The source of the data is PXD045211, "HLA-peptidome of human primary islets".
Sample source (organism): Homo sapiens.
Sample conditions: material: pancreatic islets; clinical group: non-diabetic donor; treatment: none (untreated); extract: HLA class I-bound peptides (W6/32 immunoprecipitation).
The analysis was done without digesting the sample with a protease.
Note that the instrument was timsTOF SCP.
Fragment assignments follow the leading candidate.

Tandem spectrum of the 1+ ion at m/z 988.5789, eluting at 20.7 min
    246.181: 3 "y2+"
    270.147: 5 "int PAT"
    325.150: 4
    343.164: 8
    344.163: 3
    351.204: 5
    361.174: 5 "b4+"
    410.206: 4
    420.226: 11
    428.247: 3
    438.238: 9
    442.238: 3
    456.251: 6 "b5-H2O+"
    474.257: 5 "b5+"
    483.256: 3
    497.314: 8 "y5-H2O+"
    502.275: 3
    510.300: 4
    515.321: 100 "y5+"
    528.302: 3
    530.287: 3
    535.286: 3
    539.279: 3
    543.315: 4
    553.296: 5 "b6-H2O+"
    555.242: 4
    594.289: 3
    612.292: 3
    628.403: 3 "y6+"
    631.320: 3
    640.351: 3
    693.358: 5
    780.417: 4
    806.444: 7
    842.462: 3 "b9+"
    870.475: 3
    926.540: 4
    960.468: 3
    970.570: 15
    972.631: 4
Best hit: GTTTLPATVK 90%
Modifications: none | Precursor error: +11.7 ppm | Cleavages seen: 4 of 9 | Protein's organism: Homo sapiens | Observed mass: 987.572 Da